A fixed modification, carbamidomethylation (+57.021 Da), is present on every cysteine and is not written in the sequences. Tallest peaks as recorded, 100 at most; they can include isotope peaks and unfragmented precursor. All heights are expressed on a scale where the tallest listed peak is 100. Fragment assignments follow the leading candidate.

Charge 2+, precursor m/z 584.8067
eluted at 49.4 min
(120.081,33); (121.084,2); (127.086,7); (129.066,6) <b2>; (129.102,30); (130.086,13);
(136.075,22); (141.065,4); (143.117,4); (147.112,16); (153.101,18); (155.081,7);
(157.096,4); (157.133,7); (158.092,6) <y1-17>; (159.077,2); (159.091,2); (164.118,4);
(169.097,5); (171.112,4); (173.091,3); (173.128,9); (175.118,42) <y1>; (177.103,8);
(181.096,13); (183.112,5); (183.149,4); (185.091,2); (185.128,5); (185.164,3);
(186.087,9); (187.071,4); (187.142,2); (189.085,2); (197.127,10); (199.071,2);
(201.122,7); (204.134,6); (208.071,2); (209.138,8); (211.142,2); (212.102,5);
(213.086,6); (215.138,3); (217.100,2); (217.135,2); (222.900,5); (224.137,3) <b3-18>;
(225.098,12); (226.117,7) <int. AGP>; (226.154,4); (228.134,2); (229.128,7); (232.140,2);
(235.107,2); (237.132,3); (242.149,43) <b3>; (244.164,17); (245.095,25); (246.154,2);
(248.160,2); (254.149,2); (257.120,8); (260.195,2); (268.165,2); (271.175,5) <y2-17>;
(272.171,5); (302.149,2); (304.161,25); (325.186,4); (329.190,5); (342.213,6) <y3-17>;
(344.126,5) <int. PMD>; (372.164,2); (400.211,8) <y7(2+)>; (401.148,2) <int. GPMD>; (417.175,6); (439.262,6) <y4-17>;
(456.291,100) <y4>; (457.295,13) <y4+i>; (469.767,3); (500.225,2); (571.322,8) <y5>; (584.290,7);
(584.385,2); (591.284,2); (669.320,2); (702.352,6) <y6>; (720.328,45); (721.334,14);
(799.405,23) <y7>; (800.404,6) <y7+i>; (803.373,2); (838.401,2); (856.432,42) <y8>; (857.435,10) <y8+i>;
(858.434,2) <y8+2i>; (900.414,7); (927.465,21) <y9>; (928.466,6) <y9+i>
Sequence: GALAGPMDPALR, probability 99%
Modifications: none | Molecular formula: C50H85N15O15S | Mass error: -7.0 ppm | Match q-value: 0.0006 | Organism: Mus musculus

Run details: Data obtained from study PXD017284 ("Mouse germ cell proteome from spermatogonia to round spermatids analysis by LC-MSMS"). Organism(s): Mus musculus. Experimental condition: material: male germ cells; fraction: fraction 2. The digestion used trypsin. Spectra were recorded on Q Exactive HF using HCD fragmentation.